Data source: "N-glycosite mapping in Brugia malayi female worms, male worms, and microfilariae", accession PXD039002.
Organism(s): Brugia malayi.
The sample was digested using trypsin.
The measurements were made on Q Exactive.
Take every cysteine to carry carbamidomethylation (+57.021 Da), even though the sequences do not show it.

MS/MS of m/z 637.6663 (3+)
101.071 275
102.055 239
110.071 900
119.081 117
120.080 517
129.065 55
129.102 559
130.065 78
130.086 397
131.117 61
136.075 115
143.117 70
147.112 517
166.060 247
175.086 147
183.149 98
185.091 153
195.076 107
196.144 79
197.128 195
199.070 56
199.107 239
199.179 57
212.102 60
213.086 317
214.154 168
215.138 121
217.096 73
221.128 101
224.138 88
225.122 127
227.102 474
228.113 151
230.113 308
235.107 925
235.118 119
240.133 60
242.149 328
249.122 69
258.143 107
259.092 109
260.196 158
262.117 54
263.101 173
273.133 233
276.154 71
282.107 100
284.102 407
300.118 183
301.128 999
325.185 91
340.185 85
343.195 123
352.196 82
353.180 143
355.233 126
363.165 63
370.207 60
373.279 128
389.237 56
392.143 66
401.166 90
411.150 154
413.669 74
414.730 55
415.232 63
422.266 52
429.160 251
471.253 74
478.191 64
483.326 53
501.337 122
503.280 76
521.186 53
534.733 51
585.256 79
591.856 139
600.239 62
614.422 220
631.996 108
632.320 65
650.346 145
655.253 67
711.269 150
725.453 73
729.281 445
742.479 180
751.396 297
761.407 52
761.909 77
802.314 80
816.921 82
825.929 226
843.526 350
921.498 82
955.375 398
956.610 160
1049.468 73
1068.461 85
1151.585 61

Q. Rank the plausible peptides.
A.
* YHPDSEPELTQLQLIK [very high]

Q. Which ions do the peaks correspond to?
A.
101.071	imm Q
102.055	imm E
110.071	imm H
129.102	y(1)-H2O
130.086	y(1)-NH3
136.075	imm Y
147.112	y(1)
260.196	y(2)
273.133	a(2)
282.107	internal-PDS-H2O
300.118	internal-PDS
301.128	b(2)
325.185	internal-LTQ-H2O
340.185	internal-PEL
343.195	internal-LTQ
355.233	internal-LQL
370.207	internal-QLQ
373.279	y(3)
413.669	b(7)^2
422.266	y(7)^2
429.160	internal-PDSE
471.253	internal-TQLQ
478.191	b(8)^2
483.326	y(4)-H2O
501.337	y(4)
534.733	b(9)^2
585.256	b(10)^2
591.856	y(10)^2
600.239	b(5)
614.422	y(5)
655.253	internal-PDSEPE
711.269	b(6)-H2O
725.453	y(6)-NH3
729.281	b(6)
742.479	y(6)
843.526	y(7)
955.375	b(8)
956.610	y(8)
1068.461	b(9)
Probably mixed in: DFEELKETGITFNLEK, charge 3, m/z 638.32; its peaks: b(2) 263.101, y(2) 276.154, y(3) 389.237, b(3) 392.143, y(4) 503.280, b(4) 521.186, y(5) 650.346, y(6) 751.396, y(8) 921.498, b(9) 1049.468, y(10) 1151.585